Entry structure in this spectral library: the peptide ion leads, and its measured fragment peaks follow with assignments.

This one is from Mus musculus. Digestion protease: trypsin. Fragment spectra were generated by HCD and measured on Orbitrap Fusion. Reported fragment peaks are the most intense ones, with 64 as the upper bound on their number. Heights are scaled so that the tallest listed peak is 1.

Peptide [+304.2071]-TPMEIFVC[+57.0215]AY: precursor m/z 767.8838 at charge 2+
102.055 [0.078] (Imm-E)
120.081 [0.638] (Imm-F)
136.076 [0.067] (Imm-Y)
169.097 [0.050]
173.493 [0.194]
173.503 [0.528]
182.082 [0.074] (y1)
186.088 [0.054]
204.080 [0.148]
212.104 [0.051]
217.082 [0.048]
230.171 [0.058]
232.075 [0.173]
234.124 [0.054]
240.099 [0.054]
242.150 [0.044]
245.077 [0.169]
252.161 [0.056]
260.108 [0.052]
263.103 [0.053]
305.217 [0.111] (intact tag)
316.164 [0.051]
341.145 [0.081]
360.719 [0.047]
382.203 [0.077]
388.220 [0.062]
388.721 [0.105]
406.264 [0.266] (b1)
413.152 [0.055] (y3)
423.738 [0.089]
434.171 [0.060]
438.747 [0.068]
451.322 [0.245]
474.772 [0.057]
476.720 [0.044]
476.771 [0.064]
476.809 [0.069]
548.301 [0.078]
566.349 [0.060]
590.309 [0.060]
604.362 [0.080]
610.355 [0.125]
634.359 [0.185] (b3)
648.393 [0.070]
662.347 [0.265]
719.391 [0.065]
735.403 [0.047] (a4)
763.401 [1.000] (b4)
775.430 [0.119]
806.475 [0.073]
820.435 [0.047]
846.467 [0.045]
847.475 [0.067]
848.437 [0.206]
874.493 [0.043]
876.485 [0.657] (b5)
905.539 [0.056]
930.525 [0.046]
961.520 [0.043]
995.552 [0.066]
1023.553 [0.246] (b6)
1031.549 [0.054]
1032.554 [0.101]
1214.468 [0.048]
Confidence: 99%

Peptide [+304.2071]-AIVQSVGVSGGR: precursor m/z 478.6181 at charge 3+
101.071 [0.111] (Imm-Q)
110.071 [0.106]
112.087 [0.031] (Imm-R-NH3)
120.081 [0.135]
136.076 [0.036]
149.559 [0.048]
149.567 [0.064]
149.581 [0.030]
157.097 [0.035] (internal VG)
158.092 [0.101] (y1-NH3)
159.113 [0.095] (internal SV-CO)
172.108 [0.027]
175.119 [0.099] (y1)
181.060 [0.024]
187.108 [0.032] (internal SV)
198.087 [0.106]
215.114 [0.048] (y2-NH3)
228.134 [0.038] (internal VQ)
230.170 [0.030]
244.129 [0.056] (internal SVG)
272.136 [0.064] (y3-NH3)
289.162 [0.063] (y3)
294.706 [0.059]
297.156 [0.053]
305.215 [0.080] (intact tag)
348.257 [0.067] (a1)
359.168 [0.111] (y4-NH3)
375.250 [0.042]
376.194 [0.233] (y4)
376.253 [0.486] (b1)
393.247 [0.055]
404.284 [0.026]
414.720 [0.027] (y9-H2O^2)
434.258 [0.054]
451.321 [0.077]
461.342 [0.095] (a2)
465.247 [0.033]
475.264 [0.112] (y5)
488.335 [0.096]
489.337 [1.000] (b2)
497.248 [0.027]
508.343 [0.038]
514.275 [0.029] (y6-H2O)
515.259 [0.055] (y6-NH3)
523.263 [0.071]
532.285 [0.865] (y6)
560.410 [0.029] (a3)
580.365 [0.026]
587.403 [0.057]
588.406 [0.544] (b3)
594.290 [0.068]
608.323 [0.032]
622.332 [0.029]
631.354 [0.153] (y7)
716.465 [0.104] (b4)
718.386 [0.301] (y8)
741.358 [0.030]
749.396 [0.025]
784.485 [0.027]
785.487 [0.177] (b5-H2O)
803.497 [0.069] (b5)
828.436 [0.024] (y9-H2O)
829.417 [0.056] (y9-NH3)
846.444 [0.054] (y9)
Confidence: 99%

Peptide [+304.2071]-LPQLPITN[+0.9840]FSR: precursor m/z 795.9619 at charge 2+
120.081 [0.072] (Imm-F)
136.076 [0.075]
149.538 [0.052]
149.545 [0.062]
149.552 [0.082]
149.558 [0.183]
149.566 [0.281]
149.573 [0.089]
149.580 [0.112]
149.586 [0.062]
173.501 [0.100]
175.119 [0.153] (y1)
183.150 [0.087]
185.092 [0.051]
200.140 [0.073]
211.145 [0.075]
213.087 [0.052]
226.119 [0.128]
228.135 [0.047]
230.171 [0.143]
233.129 [0.049]
262.151 [0.056] (y2)
292.130 [0.058]
305.215 [0.296] (intact tag)
339.203 [0.082] (internal PQL)
390.305 [0.318] (a1)
406.264 [0.116]
409.220 [1.000] (y3)
418.300 [0.669] (b1)
419.259 [0.068]
451.321 [0.469]
478.242 [0.098]
524.248 [0.179] (y4)
532.344 [0.083]
535.307 [0.346]
538.352 [0.127]
548.375 [0.312]
550.388 [0.060]
564.406 [0.094]
614.386 [0.071]
632.395 [0.104]
643.412 [0.111] (b3)
645.428 [0.141]
651.438 [0.055]
654.381 [0.288]
664.361 [0.047]
682.375 [0.684]
756.497 [0.168] (b4)
760.454 [0.060]
763.396 [0.060]
765.418 [0.055]
767.466 [0.179]
772.454 [0.076]
835.433 [0.171] (y7)
875.484 [0.173]
948.516 [0.068] (y8)
1041.554 [0.085]
1173.629 [0.781] (y10)
1203.653 [0.047]
1215.168 [0.050]
1412.756 [0.051]
1428.778 [0.054]
1429.782 [0.195]
1434.796 [0.141]
Confidence: 99%

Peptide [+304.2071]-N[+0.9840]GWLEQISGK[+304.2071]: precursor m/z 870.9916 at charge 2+
136.076 [0.130]
159.092 [0.105] (Imm-W)
173.493 [0.188]
173.502 [0.887]
175.119 [0.327]
179.170 [0.100]
229.119 [0.097]
230.171 [0.304]
232.178 [0.097]
233.181 [0.237]
240.099 [0.984]
305.216 [0.550] (intact tag)
323.226 [0.104]
353.183 [0.222]
376.290 [0.140]
388.290 [0.268]
401.289 [0.271]
404.285 [0.472]
418.300 [0.356]
420.243 [1.000] (b1)
447.249 [0.105]
447.748 [0.124]
451.322 [0.719] (y1)
460.187 [0.190]
476.828 [0.114]
503.354 [0.107]
504.357 [0.165]
508.343 [0.182] (y2)
516.317 [0.247]
517.368 [0.214]
531.385 [0.195]
579.382 [0.165]
595.376 [0.401] (y3)
605.403 [0.132]
631.410 [0.126]
644.469 [0.291]
663.347 [0.113] (b3)
704.479 [0.104]
705.472 [0.149]
708.469 [0.132] (y4)
724.437 [0.117]
745.462 [0.120]
746.452 [0.113]
776.427 [0.141] (b4)
833.998 [0.111]
836.520 [0.130] (y5)
837.463 [0.102]
905.473 [0.266] (b5)
910.503 [0.103]
965.561 [0.142] (y6)
974.601 [0.106]
1007.553 [0.473]
1022.527 [0.165]
1033.532 [0.280] (b6)
1078.650 [0.103] (y7)
1146.613 [0.236] (b7)
1225.548 [0.103]
1321.747 [0.310] (y9)
1340.585 [0.166]
1579.874 [0.112]
1580.742 [0.243]
1584.745 [0.190]
1585.755 [0.210]
1586.730 [0.096]
Confidence: 99%

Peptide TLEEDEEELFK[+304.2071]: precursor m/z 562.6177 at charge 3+
102.055 [0.167] (Imm-E)
120.081 [0.702] (Imm-F)
136.076 [0.035]
158.093 [0.052]
173.492 [0.047]
173.501 [0.433]
175.119 [0.163]
187.144 [0.307] (a2)
197.128 [0.033] (b2-H2O)
213.087 [0.045]
215.139 [0.204] (b2)
230.170 [0.086]
233.165 [0.066]
241.082 [0.144] (internal EE-H2O)
243.134 [0.067] (internal LE)
245.077 [0.116] (internal ED)
257.161 [0.039]
259.093 [0.143] (internal EE)
299.699 [0.096] (y2^2)
305.215 [0.084] (intact tag)
326.170 [0.038] (b3-H2O)
328.114 [0.035]
344.182 [0.052] (b3)
352.115 [0.036]
356.109 [0.121] (internal EED-H2O)
374.121 [0.117] (internal EED)
388.287 [0.044]
428.202 [0.042]
450.319 [0.091]
451.321 [1.000] (y1)
473.225 [0.034] (b4)
475.168 [0.035]
476.442 [0.037]
485.152 [0.089]
503.163 [0.093] (internal EEDE)
519.346 [0.089]
568.188 [0.037]
570.241 [0.058] (b5-H2O)
588.251 [0.067] (b5)
597.386 [0.061]
598.336 [0.031]
598.389 [0.676] (y2)
632.203 [0.054]
666.415 [0.137]
671.287 [0.033]
681.275 [0.042]
699.284 [0.096] (b6-H2O)
711.473 [0.112] (y3)
717.295 [0.053] (b6)
718.460 [0.035]
761.247 [0.031]
779.499 [0.098]
828.323 [0.050] (b7-H2O)
846.337 [0.075] (b7)
850.537 [0.118]
949.592 [0.038]
951.570 [0.031]
961.587 [0.067]
962.581 [0.258]
963.579 [0.357]
966.590 [0.188]
967.593 [0.282]
968.600 [0.339]
975.384 [0.042] (b8)
Confidence: 99%